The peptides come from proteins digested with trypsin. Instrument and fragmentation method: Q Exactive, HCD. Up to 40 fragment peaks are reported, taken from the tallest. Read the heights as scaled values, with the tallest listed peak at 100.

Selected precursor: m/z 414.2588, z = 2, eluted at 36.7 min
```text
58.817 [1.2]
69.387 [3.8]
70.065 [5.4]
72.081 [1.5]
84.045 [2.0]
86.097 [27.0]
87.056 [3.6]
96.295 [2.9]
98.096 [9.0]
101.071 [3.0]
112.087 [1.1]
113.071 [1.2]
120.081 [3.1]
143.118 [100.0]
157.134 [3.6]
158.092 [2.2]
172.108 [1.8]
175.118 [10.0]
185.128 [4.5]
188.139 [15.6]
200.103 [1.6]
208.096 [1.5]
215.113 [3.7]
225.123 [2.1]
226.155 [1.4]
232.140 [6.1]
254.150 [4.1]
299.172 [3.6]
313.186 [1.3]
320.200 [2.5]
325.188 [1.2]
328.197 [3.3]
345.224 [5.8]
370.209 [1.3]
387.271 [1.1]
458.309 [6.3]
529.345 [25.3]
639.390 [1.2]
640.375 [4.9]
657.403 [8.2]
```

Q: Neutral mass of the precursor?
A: That works out to 826.503 Da: (m/z − 1.00728) × 2.

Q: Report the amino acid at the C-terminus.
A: Arginine, R.

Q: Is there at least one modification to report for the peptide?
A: Yes, the peptide has carbamidomethylation on the N-terminus.

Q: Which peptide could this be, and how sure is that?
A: [Carbamidomethyl]-LQALLGR
Est. probability: 90%
Competing matches: none close

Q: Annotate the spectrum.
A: y1 (175.118), y2 (232.140), y3 (345.224), y4 (458.309), y5 (529.345), y6 (657.403), b2 (299.172), b3 (370.209), y1-NH3 (158.092), y2-NH3 (215.113), y3-NH3 (328.197), y6-NH3 (640.375), a1 (143.118), internal-AL-CO (157.134), internal-QA-CO (172.108), internal-AL (185.128), internal-QA (200.103), internal-QAL (313.186), imm Q-NH3 (84.045), imm L/I (86.097), imm Q (101.071), imm R-NH3 (112.087)